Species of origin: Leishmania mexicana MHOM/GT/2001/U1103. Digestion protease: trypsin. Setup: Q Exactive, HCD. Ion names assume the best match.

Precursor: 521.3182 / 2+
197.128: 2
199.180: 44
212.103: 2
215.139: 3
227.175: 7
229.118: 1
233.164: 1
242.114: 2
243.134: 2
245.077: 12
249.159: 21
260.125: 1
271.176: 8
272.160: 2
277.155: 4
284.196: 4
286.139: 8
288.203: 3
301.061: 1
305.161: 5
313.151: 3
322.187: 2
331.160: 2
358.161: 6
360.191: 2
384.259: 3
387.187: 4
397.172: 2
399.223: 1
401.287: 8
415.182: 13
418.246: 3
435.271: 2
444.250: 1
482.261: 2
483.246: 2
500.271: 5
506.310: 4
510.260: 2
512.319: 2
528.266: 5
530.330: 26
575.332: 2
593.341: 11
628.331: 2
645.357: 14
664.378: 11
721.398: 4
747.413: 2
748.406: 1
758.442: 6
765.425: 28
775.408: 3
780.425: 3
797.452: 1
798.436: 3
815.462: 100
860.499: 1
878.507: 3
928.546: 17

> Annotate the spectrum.
199.180: a2, 215.139: EI-CO internal, 227.175: b2, 229.118: LD internal, 243.134: EI internal, 245.077: DE internal, 271.176: y2-NH3, 284.196: b3, 286.139: GLD internal, 288.203: y2, 358.161: LDE internal, 384.259: y3-NH3, 399.223: IGLD internal, 401.287: y3, 415.182: GLDE internal, 512.319: prec-H2O^2+, 530.330: y4, 628.331: y5-NH3, 645.357: y5, 758.442: y6, 797.452: y7-H2O, 798.436: y7-NH3, 815.462: y7, 928.546: y8

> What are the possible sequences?
IIGLDEILR
How sure: 99%

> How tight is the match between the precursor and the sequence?
The theoretical m/z is 521.3188, which gives an error of -1.1 ppm.